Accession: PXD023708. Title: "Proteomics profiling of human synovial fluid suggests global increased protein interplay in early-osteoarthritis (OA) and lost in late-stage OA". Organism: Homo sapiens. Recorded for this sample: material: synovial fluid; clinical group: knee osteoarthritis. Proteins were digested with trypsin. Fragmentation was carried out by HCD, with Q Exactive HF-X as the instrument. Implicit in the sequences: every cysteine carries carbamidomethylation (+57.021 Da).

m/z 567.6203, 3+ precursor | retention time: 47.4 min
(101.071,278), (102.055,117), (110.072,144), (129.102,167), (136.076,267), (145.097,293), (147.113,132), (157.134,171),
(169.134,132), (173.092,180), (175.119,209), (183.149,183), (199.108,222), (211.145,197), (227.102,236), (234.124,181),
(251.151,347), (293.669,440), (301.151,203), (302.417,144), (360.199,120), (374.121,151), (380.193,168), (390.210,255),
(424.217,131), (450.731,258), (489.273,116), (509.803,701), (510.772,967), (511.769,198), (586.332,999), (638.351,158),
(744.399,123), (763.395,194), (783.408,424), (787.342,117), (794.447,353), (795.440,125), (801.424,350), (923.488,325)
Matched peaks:
586.332 y5
293.669 y5^2+
783.408 y8-H2O
801.424 y8
145.097 a2
101.071 Imm-Q
390.210 y3
175.119 y1
301.151 b3
173.092 b2
374.121 int. DEE
744.399 y7
102.055 Imm-E
787.342 b7
489.273 y4
Peptide candidates:
#1 TAQLDEELGGTPVQSR (confidence 0.99)
Formula: C70H117N21O28
Matched intensity: 41%
Bond coverage: 9 of 15
Measured neutral mass: 1699.839 Da
Specificity: one end was not made by the enzyme